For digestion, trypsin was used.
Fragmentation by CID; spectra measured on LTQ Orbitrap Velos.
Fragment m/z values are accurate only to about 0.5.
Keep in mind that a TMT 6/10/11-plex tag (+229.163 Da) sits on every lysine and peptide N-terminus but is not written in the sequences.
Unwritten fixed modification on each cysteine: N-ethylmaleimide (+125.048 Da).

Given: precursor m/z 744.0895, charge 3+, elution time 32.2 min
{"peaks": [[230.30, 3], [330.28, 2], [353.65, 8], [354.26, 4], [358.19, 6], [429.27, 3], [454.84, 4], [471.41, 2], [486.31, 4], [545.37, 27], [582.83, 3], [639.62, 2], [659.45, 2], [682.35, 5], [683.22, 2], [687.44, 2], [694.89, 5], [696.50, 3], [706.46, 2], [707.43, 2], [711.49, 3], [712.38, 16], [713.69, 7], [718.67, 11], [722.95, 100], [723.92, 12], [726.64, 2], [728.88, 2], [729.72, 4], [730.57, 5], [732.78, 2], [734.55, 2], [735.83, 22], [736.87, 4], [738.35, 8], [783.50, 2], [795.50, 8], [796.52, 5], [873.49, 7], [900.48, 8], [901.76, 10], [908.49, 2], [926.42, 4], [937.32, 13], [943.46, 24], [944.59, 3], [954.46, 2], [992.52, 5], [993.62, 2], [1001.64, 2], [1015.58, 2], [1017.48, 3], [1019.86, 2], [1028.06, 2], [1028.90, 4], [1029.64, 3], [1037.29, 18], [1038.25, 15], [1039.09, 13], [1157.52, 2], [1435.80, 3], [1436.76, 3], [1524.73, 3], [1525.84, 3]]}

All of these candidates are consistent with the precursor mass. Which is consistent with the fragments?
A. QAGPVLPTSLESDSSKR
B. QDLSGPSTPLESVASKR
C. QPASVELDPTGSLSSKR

The answer is A. Matched b and y ions: 17 for A, 5 for B and 9 for C.

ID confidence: 99%
Assigned peaks: {"353.65": "y4^2+", "358.19": "b1", "429.27": "b2", "454.84": "y6^2+", "486.31": "b3", "682.35": "b5", "683.22": "b5 M+1", "696.50": "b12-H2O^2+", "706.46": "y4", "718.67": "y11^2+", "738.35": "precursor-H2O^3+", "795.50": "b6", "901.76": "y15^2+", "908.49": "y6", "937.32": "y16^2+", "1037.29": "y7", "1435.80": "y11", "1436.76": "y11 M+1", "1524.73": "b13", "1525.84": "b13 M+1"}